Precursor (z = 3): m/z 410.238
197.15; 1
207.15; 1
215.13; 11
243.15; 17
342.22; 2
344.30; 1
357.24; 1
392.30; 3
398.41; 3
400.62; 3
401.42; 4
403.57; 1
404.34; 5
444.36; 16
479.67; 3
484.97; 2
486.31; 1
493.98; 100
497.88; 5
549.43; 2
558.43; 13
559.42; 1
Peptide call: LEVSIENLRR
P(correct): 0.99
Modifications: none; Formula: C52H93N17O17; Calculated mass: 1227.6935 Da; Cleavages seen: 3 of 9; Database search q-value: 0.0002; Protein: IQ motif containing GTPase activating protein 2 (IQGAP2, F6V6L8); Taxon: Equus caballus
Identified fragments:
- 493.98: y8++
- 243.15: b2
- 444.36: y3
- 558.43: y4 or y9++
- 215.13: a2
- 404.34: parent-H2O+++
- 400.62: y6++
- 484.97: y8-H2O++

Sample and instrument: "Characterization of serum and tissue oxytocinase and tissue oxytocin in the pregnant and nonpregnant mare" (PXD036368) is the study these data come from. Taxon: Equus caballus. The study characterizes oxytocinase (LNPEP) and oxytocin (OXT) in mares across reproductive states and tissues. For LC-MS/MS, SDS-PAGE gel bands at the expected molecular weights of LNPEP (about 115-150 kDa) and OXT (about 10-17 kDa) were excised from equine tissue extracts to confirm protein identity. The peptides result from digestion with trypsin. Tandem mass spectra were obtained on Orbitrap Fusion. Fragment masses are of low resolution, good to about 0.5 m/z.